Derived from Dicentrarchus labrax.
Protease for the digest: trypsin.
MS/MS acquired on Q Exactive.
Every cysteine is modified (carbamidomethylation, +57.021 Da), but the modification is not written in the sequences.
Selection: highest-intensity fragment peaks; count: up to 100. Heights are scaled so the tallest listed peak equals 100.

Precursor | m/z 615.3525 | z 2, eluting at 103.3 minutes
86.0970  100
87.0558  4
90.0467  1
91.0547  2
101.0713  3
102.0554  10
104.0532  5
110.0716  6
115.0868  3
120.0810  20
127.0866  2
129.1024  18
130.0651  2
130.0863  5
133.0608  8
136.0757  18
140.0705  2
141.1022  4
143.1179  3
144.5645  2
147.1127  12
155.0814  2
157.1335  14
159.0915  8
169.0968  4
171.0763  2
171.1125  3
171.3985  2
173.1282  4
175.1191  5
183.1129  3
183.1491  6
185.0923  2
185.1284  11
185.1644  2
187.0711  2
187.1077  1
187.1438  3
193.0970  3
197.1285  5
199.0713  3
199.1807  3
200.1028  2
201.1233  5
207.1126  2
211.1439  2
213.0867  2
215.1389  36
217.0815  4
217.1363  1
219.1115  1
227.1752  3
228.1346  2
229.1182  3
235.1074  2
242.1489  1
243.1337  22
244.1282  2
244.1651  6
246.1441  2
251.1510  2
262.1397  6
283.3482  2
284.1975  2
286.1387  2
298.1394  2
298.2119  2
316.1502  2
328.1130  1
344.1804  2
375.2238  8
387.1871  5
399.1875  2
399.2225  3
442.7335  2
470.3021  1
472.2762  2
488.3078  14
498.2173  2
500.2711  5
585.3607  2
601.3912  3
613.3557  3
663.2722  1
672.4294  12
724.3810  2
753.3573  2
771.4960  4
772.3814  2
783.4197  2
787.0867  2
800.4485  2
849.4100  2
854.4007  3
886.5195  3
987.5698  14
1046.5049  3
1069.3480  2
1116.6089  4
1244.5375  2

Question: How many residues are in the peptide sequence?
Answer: A total of 11 residues.

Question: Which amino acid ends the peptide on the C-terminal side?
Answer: K, that is, lysine.

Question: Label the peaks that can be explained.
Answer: 86.0970 (imm L/I), 102.0554 (imm E), 129.1024 (y_1-H2O), 130.0863 (y_1-NH3), 143.1179 (int VA-CO), 147.1127 (y_1), 157.1335 (int AI-CO), 171.1125 (int VA), 185.1284 (int AI), 199.0713 (int TD-H2O), 199.1807 (int IL-CO), 201.1233 (int LD-CO), 215.1389 (a_2), 217.0815 (int TD), 227.1752 (int IL), 229.1182 (int LD), 243.1337 (b_2), 244.1282 (y_2-H2O), 262.1397 (y_2), 284.1975 (int VAI), 286.1387 (int DVA), 298.1394 (int TDV-H2O), 298.2119 (int AIL), 316.1502 (int TDV), 344.1804 (b_3), 375.2238 (y_3), 387.1871 (int TDVA), 399.2225 (int DVAI), 470.3021 (y_4-H2O), 488.3078 (y_4), 601.3912 (y_5), 672.4294 (y_6), 724.3810 (b_7-H2O), 771.4960 (y_7), 886.5195 (y_8), 987.5698 (y_9), 1116.6089 (y_10)

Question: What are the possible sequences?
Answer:
- LETDVAILLDK | very strong, 99%

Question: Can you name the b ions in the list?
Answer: b2 and b3.

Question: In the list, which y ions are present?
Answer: y1, y2, y3, y4, y5, y6, y7, y8, y9 and y10.

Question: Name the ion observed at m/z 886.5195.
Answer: The peak at m/z 886.5195 is y_8: the last 8 residues (DVAILLDK), charge 1+.